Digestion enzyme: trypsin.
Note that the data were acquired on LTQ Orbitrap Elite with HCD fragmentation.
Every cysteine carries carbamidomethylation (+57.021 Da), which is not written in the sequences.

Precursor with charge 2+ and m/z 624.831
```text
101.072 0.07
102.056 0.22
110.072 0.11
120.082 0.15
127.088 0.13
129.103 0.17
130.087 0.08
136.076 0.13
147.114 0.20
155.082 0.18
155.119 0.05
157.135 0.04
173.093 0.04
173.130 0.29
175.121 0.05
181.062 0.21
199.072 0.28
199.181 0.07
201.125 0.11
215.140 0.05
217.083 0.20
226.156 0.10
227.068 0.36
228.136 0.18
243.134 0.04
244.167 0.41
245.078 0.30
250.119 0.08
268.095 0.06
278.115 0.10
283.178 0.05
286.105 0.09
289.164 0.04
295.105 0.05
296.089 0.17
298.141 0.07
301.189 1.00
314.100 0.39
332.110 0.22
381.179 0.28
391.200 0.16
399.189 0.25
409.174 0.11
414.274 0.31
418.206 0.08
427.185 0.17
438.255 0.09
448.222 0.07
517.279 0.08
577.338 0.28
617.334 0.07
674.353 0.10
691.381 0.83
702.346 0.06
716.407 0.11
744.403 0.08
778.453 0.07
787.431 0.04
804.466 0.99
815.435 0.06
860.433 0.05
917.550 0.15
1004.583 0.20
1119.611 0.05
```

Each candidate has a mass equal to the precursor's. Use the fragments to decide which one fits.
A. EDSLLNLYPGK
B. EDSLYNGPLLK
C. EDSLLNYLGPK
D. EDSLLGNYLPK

Option C. In terms of matched b and y ions, the counts are 10 for A, 7 for B, 12 for C and 9 for D.

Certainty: secure
Peaks accounted for: 301.189 y(3), 804.466 y(7), 691.381 y(6), 244.167 y(2), 314.100 b(3)-H2O, 227.068 b(2)-H2O, 414.274 y(4), 245.078 b(2), 173.130 int. SL-CO, 577.338 y(5), 332.110 b(3), 102.056 a(1), 217.083 a(2), 1004.583 y(9), 147.114 y(1), 155.082 int. GP, 228.136 int. LN, 427.185 b(4)-H2O, 129.103 y(1)-H2O, 391.200 int. LNY, 917.550 y(8), 127.088 int. GP-CO, 136.076 imm(Y), 201.125 int. SL, 674.353 y(6)-NH3, 278.115 int. NY, 226.156 y(2)-H2O, 130.087 y(1)-NH3, 250.119 int. NY-CO, 448.222 int. NYLG, 283.178 y(3)-H2O, 1119.611 y(10)